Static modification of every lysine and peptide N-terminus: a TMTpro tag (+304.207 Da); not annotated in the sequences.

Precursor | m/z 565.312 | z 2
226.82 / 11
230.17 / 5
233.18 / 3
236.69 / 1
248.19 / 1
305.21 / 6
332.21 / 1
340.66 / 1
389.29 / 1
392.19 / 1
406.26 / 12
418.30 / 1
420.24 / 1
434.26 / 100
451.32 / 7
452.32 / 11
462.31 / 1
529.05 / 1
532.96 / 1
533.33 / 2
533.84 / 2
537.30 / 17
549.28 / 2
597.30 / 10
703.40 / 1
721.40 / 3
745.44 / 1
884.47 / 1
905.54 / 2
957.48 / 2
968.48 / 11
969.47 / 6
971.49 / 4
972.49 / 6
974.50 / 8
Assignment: LDSTYAR 0.90
Mods: only the fixed ones
Chemical formula: C43[13C]7H81N11[15N]2O16
Backbone bonds with an ion: 4 of 6
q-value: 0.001
Neutral mass: 1128.609 Da
Residues the ladder does not order: S3-T4, A6-R7
Annotated peaks: 305.21: whole tag | 392.19: y3-NH3 | 418.30: b1 | 597.30: y5 | 703.40: b4-H2O | 721.40: b4 | 884.47: b5

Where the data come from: enzyme=trypsin. Analysis was carried out on Orbitrap Fusion Lumos.